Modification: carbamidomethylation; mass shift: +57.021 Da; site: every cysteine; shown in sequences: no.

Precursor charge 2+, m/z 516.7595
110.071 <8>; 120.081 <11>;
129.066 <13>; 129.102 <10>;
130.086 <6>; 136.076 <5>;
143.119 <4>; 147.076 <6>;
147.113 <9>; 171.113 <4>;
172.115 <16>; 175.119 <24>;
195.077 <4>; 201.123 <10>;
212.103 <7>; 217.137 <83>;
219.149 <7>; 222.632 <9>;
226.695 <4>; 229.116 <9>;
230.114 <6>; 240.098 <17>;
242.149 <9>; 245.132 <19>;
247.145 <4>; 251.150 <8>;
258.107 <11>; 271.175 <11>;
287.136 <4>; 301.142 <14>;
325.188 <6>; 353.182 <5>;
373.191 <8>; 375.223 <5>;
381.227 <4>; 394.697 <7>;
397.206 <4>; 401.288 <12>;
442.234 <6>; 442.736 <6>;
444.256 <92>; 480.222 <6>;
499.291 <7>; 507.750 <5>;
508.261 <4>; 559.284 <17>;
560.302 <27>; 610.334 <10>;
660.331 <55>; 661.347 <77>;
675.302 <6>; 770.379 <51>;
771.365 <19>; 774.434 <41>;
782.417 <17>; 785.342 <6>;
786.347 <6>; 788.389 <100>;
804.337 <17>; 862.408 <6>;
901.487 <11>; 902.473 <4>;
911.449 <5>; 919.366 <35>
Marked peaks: [(175.119, "y1"), (444.256, "y4"), (222.632, "y4++"), (559.284, "y5"), (660.331, "y6"), (788.389, "y7"), (394.697, "y7++"), (245.132, "b2"), (373.191, "b3"), (770.379, "y7-H2O"), (771.365, "y7-NH3"), (442.234, "y8-H2O++"), (217.137, "a2"), (507.750, "precursor-H2O++"), (212.103, "internal-QT-H2O"), (230.114, "internal-QT"), (242.149, "internal-LQ"), (442.736, "y8-H2O++ isotope")]
Hits:
1) MLQTDPTAR (99%)
Modified residues: none | Precursor error: -2.5 ppm | Bonds covered: 5 of 8 | Source protein: Serine/threonine-protein kinase PLK1 (PLK1, P53350) | Location: 285-293 | Taxon: Homo sapiens | Residues whose order the peaks leave open: M1-L2, P6-A8

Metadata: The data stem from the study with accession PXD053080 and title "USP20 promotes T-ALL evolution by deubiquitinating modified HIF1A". Sample origin: Homo sapiens. The sample: material: cell lysate immunoprecipitate; genotype: USP20-Flag overexpression; treatment: anti-Flag (USP20-Flag) pull-down. Digested with trypsin. Data were collected on Orbitrap Exploris 480. Fragment peaks have been charge-reduced to 1+ wherever their charge could be determined.